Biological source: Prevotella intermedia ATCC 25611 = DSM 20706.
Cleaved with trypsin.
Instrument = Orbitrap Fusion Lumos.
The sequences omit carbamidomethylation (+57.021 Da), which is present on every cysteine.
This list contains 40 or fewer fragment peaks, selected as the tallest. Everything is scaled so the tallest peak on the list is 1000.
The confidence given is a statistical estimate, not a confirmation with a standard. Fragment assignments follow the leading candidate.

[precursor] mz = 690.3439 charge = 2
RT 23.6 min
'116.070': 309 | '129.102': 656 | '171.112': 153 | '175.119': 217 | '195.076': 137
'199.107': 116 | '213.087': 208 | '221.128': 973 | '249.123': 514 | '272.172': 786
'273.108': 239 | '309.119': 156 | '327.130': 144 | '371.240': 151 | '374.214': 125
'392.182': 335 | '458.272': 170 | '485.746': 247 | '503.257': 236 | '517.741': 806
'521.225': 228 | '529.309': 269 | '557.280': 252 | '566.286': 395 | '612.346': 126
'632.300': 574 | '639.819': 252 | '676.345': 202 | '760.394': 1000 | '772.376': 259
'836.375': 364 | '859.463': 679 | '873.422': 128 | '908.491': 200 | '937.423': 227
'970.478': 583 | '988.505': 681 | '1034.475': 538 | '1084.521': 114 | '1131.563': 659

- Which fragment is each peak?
  175.119 y1+, 221.128 a2+, 249.123 b2+, 273.108 E[+14.0157]E internal, 374.214 y3+, 392.182 b3+, 485.746 y8-H2O++, 503.257 y4+, 521.225 b4+, 557.280 y9-H2O++, 566.286 y9++, 632.300 y5+, 639.819 y10++, 760.394 y6+, 859.463 y7+, 988.505 y8+, 1131.563 y9+

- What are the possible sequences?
  TFE[+14.0157]EVKEEQAR (prob. 0.90)